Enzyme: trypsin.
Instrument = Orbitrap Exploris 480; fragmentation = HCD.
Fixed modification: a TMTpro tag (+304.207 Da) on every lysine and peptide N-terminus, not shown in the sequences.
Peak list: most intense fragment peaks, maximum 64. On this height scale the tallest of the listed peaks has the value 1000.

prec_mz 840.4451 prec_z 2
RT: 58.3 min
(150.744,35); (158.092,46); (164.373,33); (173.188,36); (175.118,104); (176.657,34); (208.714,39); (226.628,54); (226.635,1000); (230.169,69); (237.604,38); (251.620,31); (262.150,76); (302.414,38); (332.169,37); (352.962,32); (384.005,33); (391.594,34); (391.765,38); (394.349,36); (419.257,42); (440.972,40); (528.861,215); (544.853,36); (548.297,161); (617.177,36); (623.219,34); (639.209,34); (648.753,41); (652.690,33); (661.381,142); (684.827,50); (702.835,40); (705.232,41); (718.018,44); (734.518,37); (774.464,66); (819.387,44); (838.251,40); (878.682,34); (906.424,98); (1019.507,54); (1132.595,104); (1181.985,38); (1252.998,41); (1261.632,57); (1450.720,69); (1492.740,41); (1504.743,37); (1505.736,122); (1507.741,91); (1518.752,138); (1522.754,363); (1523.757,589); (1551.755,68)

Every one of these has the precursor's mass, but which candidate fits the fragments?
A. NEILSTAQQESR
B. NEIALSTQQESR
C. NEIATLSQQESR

Option A.

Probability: 99%
Fragment assignments:
158.09,y1-NH3
175.12,y1
262.15,y2
419.26,b1
548.30,b2
661.38,b3
774.46,b4
819.39,y7
906.42,y8
1019.51,y9
1132.60,y10
1261.63,y11